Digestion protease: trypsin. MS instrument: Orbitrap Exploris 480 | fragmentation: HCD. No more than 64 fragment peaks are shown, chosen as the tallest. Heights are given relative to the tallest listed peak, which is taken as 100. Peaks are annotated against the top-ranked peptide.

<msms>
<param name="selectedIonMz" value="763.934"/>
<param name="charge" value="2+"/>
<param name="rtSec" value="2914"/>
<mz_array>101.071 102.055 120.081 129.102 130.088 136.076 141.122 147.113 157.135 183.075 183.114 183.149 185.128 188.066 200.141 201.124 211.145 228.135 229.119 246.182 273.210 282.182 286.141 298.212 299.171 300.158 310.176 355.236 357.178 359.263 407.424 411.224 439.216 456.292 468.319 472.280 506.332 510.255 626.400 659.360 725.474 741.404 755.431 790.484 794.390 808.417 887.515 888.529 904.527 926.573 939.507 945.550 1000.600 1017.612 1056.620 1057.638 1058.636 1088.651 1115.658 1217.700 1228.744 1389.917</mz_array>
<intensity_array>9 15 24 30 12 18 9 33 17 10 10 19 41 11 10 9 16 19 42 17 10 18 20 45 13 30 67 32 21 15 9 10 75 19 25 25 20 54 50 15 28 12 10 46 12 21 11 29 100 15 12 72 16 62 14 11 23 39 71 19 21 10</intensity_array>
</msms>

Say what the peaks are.
imm Q (101.071) | imm E (102.055) | imm F (120.081) | y1-H2O (129.102) | y1-NH3 (130.088) | y1 (147.113) | a2 (183.114) | internal-LN-CO (200.141) | internal-VE-CO (201.124) | internal-LN (228.135) | internal-VE (229.119) | y2 (246.182) | a3 (282.182) | internal-ALN (299.171) | internal-VEA (300.158) | b3 (310.176) | y3 (359.263) | a4 (411.224) | b4 (439.216) | y4 (506.332) | b5 (510.255) | p-NH3++ (755.431) | y7 (790.484) | y8-NH3 (887.515) | y8 (904.527) | y9-NH3 (1000.600) | y9 (1017.612) | y10 (1088.651) | y11 (1217.700)

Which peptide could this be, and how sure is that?
[Gln->pyro-Glu]-QVVEALNGNLFLVK, 0.99
Probable co-eluting peptide: IAIIGLGYVGLPLAR (2+), giving b2 (185.128) | b3 (298.212) | y4 (456.292) | b5 (468.319) | y6 (626.400) | y8 (888.529) | y9 (945.550) | y10 (1058.636) | y11 (1115.658) | y12 (1228.744)